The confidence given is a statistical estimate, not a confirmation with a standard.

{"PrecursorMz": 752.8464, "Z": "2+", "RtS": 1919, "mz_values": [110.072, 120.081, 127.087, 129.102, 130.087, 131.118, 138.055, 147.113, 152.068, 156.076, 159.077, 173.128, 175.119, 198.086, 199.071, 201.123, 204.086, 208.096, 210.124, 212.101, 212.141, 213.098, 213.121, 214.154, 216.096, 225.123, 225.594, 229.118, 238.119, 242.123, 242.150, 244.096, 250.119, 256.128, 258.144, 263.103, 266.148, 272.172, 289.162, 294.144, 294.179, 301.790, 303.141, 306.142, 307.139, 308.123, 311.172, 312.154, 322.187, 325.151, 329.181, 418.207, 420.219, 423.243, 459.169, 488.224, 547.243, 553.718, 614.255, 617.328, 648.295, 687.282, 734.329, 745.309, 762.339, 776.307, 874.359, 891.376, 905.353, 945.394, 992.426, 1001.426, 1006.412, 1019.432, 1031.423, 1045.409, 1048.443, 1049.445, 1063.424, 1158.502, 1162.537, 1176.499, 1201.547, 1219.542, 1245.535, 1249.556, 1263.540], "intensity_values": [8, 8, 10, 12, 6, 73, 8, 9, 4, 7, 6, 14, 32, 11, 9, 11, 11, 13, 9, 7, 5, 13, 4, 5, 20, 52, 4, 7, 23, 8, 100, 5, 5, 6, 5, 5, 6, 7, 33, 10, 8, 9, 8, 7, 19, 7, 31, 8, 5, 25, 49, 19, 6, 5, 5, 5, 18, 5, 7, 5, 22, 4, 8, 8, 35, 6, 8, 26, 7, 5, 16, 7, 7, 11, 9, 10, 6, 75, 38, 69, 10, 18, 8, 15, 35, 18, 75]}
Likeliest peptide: LSQIGDENTEENR (moderate)
Matched peaks:
1158.502 → y10-H2O
329.181 → b3
1063.424 → y9
762.339 → y6
289.162 → y2
175.119 → y1
311.172 → b3-H2O
891.376 → y7
648.295 → y5
418.207 → y3
547.243 → y4
1176.499 → y10
173.128 → a2
201.123 → b2
1045.409 → y9-H2O
745.309 → y6-NH3
874.359 → y7-NH3
312.154 → b3-NH3
1006.412 → y8

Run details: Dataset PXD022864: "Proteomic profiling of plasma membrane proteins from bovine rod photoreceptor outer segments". Species in the dataset: Bos taurus and Mus musculus. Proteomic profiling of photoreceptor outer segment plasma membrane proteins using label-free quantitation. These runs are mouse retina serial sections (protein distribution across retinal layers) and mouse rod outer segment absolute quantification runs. The sample: material: retina serial section; section number: 3. For digestion, trypsin was used. Measured on Q Exactive HF (HCD).